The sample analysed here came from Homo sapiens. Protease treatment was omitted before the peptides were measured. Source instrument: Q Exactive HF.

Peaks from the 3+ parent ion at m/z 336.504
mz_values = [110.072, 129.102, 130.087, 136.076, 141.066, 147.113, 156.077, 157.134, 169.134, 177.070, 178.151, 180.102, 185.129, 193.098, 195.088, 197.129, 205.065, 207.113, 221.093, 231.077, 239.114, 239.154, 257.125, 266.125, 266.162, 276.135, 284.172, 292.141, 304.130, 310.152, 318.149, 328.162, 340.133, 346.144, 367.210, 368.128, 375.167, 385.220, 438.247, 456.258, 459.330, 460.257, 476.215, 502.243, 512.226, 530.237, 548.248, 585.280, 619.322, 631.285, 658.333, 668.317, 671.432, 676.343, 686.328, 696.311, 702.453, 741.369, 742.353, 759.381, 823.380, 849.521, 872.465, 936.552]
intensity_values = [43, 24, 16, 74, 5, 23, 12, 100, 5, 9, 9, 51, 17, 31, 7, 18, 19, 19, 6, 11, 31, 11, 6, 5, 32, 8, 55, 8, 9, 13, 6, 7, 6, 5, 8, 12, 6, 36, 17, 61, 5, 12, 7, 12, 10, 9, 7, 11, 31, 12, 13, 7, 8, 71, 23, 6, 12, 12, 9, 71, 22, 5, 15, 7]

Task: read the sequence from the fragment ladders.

A precursor at m/z 336.504 with charge 3+ means a neutral mass of 1006.490 Da.

With water plus a proton (19.018) as the starting point, the y ladder from the C-terminus reads:
y1 147.113: +128.095 = K
y2 284.172: +137.059 = H
y3 385.220: +101.048 = T
y4 456.258: +71.038 = A
y5 619.322: +163.064 = Y
y6 676.343: +57.021 = G
y7 823.380: +147.037 = M(+15.99)
Last y -> MH+ (whole peptide): 184.12 = possibly A + L/I

Partial sequence: (184.12 Da)M[Oxidation]GYATHK.

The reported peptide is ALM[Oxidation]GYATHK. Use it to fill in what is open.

184.12 = AL (calculated 184.121)
The peptide's calculated mass is 1006.491 Da.

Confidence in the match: 0.99
Peak identities: imm H at 110.072; y1-H2O at 129.102; y1-NH3 at 130.087; imm Y at 136.076; y1 at 147.113; a2 at 157.134; internal-M[Oxidation]G-CO at 177.070; b2 at 185.129; internal-GY-CO at 193.098; internal-M[Oxidation]G at 205.065; internal-GY at 221.093; internal-TH at 239.114; y2-H2O at 266.162; y2 at 284.172; internal-ATH-H2O at 292.141; internal-ATH at 310.152; internal-LM[Oxidation]G at 318.149; y3-H2O at 367.210; internal-M[Oxidation]GY at 368.128; y3 at 385.220; y4-H2O at 438.247; y4 at 456.258; y5 at 619.322; y6-H2O at 658.333; y6 at 676.343; y7-CH4SO at 759.381; y7 at 823.380; y8-CH4SO at 872.465